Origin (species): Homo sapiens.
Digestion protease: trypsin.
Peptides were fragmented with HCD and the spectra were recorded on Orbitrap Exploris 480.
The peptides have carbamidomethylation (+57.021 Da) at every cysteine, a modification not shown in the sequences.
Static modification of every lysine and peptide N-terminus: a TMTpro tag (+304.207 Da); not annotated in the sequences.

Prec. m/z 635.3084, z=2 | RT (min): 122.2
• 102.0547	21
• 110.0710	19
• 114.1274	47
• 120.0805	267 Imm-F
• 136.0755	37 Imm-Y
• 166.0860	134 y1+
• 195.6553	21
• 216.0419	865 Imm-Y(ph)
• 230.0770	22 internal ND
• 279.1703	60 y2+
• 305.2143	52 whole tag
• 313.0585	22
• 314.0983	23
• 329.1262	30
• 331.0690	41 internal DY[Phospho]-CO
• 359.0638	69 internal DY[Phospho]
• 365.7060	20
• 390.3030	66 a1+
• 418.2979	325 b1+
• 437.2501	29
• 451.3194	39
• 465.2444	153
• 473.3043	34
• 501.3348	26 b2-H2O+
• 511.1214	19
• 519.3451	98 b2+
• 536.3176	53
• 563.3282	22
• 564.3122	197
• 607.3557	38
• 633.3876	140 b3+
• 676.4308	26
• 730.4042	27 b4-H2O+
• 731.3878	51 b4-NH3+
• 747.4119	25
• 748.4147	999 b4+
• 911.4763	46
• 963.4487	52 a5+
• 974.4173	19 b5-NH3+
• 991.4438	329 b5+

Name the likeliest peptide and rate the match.
ITNDY[Phospho]IF (99%)